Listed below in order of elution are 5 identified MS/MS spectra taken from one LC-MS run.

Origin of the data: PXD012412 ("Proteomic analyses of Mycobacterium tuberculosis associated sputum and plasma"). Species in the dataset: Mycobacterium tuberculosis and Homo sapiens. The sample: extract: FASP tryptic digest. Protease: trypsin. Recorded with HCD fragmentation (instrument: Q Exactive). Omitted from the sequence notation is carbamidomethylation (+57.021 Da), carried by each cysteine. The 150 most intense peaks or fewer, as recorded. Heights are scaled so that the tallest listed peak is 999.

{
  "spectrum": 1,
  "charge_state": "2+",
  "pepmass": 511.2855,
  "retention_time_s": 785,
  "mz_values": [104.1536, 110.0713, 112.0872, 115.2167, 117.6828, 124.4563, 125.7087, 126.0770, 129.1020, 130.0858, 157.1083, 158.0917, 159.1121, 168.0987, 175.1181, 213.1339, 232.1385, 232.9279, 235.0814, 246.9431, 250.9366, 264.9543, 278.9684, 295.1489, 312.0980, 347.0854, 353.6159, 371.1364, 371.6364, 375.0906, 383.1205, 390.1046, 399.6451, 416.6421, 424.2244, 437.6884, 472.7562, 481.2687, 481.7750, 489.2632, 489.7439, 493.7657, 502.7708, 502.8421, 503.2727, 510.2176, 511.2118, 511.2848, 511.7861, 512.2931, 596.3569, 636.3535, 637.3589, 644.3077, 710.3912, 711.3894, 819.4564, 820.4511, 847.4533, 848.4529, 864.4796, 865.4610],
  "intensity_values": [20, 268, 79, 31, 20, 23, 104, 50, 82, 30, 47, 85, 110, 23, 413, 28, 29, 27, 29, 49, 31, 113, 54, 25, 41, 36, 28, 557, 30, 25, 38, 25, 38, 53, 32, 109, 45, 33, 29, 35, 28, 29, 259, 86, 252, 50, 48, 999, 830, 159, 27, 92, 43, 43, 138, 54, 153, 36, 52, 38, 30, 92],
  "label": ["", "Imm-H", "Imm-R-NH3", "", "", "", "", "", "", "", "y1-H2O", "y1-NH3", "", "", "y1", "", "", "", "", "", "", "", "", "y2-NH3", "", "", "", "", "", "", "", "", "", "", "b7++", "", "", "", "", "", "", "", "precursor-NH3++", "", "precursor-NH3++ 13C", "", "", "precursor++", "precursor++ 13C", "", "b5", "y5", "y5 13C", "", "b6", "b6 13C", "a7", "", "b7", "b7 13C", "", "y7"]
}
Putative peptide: RTQPLNHR
Assignment confidence: 98%
Formula: C42H72N18O12; Error: -1.2 ppm; Matched intensity: 62%; Species: Homo sapiens; Stretches of unproven order: T2-Q3, P4-L5

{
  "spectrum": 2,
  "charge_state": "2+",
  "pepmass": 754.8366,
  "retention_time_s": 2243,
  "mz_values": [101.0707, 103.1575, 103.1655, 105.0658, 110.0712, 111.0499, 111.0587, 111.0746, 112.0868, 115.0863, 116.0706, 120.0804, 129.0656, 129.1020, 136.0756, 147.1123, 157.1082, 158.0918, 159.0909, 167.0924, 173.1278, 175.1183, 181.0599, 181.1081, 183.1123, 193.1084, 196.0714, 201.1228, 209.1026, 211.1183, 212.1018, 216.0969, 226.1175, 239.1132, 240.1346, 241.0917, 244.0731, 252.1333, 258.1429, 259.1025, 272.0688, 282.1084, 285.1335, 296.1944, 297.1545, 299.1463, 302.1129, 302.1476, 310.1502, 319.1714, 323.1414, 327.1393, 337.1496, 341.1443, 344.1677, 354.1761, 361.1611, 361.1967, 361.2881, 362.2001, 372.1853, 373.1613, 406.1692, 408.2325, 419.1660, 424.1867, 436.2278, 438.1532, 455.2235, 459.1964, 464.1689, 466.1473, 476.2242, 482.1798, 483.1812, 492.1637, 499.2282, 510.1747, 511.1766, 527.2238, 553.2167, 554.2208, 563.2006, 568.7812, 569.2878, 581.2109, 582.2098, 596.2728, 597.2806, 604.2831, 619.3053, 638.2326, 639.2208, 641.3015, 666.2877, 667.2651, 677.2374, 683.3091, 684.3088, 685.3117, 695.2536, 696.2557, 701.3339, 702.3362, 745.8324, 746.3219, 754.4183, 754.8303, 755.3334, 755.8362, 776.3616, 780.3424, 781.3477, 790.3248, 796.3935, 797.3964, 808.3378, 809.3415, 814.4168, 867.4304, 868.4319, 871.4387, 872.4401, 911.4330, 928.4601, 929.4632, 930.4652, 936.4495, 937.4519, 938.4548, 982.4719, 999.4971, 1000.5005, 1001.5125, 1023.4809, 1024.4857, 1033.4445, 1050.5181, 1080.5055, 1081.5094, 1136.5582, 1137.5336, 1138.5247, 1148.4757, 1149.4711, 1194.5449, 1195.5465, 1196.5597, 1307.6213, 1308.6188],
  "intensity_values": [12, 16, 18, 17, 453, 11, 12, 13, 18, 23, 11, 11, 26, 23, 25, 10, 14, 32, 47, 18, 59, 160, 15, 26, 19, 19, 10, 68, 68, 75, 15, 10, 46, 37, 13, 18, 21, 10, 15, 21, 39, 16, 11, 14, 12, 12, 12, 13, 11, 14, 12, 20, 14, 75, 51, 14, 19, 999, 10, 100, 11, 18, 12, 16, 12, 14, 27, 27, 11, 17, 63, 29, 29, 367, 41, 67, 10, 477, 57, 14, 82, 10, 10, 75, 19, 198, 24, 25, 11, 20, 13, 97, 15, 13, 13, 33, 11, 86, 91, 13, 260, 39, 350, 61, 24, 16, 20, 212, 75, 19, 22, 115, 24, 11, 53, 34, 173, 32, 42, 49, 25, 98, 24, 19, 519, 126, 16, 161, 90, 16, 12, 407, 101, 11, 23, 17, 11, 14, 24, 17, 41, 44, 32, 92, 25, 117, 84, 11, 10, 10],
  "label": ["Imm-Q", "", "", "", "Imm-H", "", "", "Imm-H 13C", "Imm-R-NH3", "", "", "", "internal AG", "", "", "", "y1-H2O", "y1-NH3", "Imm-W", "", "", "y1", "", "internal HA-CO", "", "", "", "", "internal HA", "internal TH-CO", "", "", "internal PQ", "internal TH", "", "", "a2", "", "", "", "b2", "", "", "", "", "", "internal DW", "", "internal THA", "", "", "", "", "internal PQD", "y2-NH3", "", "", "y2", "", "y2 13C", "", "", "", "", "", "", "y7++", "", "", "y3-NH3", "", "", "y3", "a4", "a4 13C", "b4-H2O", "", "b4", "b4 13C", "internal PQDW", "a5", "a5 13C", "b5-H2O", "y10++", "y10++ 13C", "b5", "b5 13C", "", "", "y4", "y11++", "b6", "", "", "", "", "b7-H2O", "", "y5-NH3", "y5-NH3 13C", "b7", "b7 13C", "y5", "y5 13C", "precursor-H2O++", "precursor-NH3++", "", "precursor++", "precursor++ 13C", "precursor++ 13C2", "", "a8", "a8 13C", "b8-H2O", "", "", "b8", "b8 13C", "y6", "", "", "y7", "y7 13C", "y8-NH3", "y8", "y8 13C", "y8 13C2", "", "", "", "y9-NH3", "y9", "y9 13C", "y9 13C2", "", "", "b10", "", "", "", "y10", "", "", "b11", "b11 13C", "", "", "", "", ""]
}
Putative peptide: [Gln->pyro-Glu]-QCTHAGGLPQDWR
Assignment confidence: 99%
Formula: C64H93N21O20S; Error: -2.6 ppm; Matched intensity: 78%; Species: Homo sapiens; Stretches of unproven order: Q1-C2

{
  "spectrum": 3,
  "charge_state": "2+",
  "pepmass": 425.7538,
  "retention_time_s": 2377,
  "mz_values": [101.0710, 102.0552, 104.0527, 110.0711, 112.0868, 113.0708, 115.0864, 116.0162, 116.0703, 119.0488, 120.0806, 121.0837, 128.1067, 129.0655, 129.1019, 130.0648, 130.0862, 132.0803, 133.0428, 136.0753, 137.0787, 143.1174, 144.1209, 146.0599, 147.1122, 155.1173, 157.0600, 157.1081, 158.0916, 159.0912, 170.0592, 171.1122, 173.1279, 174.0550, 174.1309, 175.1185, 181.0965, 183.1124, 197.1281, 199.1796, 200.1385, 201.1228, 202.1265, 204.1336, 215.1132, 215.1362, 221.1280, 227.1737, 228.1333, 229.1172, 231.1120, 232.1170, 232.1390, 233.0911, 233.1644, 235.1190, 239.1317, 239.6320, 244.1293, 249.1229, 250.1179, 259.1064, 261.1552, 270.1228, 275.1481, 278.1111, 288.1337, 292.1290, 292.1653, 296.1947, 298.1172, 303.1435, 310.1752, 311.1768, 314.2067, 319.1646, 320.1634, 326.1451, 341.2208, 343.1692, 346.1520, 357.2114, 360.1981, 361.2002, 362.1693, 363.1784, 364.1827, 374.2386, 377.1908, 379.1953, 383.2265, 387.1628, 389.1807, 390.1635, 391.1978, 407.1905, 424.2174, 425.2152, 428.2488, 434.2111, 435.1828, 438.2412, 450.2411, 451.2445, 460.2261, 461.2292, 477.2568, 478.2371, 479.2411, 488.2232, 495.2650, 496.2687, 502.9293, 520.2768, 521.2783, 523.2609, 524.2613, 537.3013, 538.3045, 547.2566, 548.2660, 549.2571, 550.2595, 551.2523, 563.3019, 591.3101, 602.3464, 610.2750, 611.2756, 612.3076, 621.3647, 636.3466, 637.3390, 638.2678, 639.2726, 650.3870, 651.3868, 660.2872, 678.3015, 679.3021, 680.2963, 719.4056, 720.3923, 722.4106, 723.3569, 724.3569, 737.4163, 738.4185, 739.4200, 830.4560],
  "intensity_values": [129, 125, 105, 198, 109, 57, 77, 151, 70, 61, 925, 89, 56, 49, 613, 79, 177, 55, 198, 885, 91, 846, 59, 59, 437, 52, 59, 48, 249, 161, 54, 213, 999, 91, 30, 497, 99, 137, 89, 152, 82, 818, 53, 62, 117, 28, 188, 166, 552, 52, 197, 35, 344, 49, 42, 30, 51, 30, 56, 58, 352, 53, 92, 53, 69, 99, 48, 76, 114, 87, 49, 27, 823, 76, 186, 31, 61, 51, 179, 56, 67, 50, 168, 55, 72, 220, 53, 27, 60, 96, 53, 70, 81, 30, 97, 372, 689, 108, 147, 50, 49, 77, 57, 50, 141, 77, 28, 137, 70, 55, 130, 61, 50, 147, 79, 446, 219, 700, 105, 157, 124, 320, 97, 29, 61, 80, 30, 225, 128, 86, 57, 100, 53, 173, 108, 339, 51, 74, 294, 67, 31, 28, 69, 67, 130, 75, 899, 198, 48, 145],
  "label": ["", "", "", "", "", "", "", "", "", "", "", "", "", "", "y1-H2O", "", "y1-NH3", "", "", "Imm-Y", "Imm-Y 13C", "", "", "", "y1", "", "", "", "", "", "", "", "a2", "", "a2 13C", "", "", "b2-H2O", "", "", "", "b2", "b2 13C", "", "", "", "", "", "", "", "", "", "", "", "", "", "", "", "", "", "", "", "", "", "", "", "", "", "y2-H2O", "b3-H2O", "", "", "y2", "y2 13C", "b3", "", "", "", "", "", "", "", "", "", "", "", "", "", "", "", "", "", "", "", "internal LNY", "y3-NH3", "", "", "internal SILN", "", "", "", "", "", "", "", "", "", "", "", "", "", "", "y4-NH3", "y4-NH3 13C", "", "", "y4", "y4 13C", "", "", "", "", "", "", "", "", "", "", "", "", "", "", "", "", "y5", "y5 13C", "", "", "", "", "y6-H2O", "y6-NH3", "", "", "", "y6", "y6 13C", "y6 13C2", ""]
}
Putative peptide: ISILNYK
Assignment confidence: 98%
Formula: C40H67N9O11; Error: -3.5 ppm; Matched intensity: 37%; Species: Homo sapiens; Stretches of unproven order: L4-N5

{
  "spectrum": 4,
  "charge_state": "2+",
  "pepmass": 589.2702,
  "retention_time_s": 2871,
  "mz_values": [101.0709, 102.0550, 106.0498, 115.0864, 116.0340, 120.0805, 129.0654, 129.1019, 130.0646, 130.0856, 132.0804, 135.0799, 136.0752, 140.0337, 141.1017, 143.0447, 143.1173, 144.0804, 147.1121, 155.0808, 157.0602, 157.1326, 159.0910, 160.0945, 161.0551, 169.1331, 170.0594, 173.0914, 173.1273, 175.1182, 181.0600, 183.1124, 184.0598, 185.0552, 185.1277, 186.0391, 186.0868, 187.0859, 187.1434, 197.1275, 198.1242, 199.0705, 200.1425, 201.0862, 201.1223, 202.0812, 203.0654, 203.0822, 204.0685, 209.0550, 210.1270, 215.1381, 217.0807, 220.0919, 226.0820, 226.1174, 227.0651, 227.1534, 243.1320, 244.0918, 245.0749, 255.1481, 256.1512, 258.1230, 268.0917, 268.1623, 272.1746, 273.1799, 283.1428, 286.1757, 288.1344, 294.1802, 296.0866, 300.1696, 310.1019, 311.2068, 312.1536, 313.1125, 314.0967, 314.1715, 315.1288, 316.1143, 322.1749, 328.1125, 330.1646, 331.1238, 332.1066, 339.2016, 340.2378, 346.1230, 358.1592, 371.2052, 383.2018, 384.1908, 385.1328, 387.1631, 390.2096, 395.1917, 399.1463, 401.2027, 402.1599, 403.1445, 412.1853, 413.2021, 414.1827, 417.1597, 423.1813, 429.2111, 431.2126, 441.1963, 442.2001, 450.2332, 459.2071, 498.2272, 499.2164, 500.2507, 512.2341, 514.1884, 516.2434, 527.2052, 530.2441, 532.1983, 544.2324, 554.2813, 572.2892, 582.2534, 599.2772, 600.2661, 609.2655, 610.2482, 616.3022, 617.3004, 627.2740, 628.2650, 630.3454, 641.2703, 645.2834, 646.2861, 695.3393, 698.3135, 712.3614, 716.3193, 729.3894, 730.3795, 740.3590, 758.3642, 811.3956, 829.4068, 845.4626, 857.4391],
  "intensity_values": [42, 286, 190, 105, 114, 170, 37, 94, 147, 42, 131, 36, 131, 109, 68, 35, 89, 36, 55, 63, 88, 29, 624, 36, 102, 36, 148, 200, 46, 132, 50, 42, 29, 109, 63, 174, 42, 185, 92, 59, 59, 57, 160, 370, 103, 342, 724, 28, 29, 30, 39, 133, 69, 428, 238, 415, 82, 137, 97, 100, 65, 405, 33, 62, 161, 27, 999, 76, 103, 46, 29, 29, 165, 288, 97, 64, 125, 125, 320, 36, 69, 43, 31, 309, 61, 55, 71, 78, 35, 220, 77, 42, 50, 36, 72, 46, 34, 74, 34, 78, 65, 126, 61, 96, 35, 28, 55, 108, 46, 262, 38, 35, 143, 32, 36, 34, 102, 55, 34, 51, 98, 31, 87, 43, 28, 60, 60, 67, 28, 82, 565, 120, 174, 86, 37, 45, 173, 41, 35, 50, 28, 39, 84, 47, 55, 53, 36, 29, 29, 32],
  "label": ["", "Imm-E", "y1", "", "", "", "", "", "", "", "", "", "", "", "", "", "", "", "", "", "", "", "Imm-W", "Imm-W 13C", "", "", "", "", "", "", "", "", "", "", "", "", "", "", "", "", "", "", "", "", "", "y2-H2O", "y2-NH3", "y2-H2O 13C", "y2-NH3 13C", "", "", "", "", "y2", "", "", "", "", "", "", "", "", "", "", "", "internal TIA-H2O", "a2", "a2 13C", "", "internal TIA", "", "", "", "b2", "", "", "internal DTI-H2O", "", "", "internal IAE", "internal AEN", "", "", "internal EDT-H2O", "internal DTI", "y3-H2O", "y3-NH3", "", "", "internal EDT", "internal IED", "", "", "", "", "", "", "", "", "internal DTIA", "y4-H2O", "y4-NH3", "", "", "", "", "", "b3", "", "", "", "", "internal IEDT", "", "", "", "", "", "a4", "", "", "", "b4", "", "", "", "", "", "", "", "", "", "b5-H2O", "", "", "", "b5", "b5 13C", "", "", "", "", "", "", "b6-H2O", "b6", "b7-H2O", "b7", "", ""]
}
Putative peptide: WIEDTIAENS
Assignment confidence: 99%
Formula: C51H76N12O20; Error: -3.4 ppm; Matched intensity: 39%; Species: Homo sapiens; Stretches of unproven order: W1-I2

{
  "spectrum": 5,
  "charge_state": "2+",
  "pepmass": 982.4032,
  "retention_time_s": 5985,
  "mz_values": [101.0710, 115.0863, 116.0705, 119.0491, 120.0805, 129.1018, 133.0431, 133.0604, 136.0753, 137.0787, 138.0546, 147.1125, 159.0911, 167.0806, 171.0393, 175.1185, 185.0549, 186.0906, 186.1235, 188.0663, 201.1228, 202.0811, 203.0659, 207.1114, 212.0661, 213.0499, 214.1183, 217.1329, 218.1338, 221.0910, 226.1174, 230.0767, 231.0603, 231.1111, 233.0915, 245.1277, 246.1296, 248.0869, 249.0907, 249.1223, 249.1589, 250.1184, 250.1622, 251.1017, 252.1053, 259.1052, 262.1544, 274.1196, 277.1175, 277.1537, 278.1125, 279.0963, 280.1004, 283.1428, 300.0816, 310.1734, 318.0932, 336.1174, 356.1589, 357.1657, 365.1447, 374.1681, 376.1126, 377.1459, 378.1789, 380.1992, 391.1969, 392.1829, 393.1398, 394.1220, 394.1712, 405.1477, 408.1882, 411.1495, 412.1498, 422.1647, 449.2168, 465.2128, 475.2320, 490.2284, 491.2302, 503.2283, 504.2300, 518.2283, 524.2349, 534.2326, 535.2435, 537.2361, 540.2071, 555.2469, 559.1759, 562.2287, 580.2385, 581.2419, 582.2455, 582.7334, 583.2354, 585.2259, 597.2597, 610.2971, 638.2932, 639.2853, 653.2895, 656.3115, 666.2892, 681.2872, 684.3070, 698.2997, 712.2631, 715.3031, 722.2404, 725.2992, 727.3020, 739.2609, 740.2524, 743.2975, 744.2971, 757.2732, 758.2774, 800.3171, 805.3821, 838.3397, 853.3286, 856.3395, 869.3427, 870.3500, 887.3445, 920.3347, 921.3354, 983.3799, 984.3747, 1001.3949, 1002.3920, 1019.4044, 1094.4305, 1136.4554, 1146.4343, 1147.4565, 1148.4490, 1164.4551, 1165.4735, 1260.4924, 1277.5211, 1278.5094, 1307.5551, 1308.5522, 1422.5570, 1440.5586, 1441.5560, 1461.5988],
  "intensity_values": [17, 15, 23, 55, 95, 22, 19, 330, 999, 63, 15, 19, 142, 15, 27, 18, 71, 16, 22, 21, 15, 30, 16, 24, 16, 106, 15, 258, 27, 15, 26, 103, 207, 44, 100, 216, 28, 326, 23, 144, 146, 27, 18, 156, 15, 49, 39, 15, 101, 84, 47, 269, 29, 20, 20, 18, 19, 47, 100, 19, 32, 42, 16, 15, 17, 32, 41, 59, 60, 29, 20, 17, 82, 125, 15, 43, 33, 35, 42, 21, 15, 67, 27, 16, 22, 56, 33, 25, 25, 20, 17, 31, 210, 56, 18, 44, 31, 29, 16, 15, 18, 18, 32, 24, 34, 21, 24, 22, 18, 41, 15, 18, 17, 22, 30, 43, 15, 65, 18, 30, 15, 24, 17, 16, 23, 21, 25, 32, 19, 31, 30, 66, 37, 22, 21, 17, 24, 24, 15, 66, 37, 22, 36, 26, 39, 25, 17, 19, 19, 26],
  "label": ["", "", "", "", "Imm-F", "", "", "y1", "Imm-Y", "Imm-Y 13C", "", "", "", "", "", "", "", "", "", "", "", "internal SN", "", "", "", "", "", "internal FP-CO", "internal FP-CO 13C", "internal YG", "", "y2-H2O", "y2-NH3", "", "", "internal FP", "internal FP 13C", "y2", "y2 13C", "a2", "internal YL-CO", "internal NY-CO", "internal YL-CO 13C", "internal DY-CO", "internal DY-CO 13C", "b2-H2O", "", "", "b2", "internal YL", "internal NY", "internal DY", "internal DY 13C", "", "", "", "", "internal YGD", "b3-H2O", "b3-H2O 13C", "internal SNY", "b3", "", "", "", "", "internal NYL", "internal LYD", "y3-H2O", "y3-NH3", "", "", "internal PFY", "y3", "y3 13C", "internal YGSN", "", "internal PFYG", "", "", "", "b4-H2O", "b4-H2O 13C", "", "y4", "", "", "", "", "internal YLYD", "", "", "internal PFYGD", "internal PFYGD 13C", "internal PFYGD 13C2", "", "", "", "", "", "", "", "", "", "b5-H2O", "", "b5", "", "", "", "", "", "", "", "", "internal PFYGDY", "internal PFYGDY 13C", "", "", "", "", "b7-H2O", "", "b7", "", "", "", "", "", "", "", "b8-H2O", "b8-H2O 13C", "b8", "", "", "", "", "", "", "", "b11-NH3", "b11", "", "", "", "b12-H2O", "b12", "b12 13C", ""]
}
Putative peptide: EFPFYGDYGSNYLYDN
Assignment confidence: 99%
Formula: C93H114N18O30; Error: -1.5 ppm; Matched intensity: 68%; Species: Homo sapiens; Stretches of unproven order: E1-F2, F4-Y5, G6-D7, G9-N11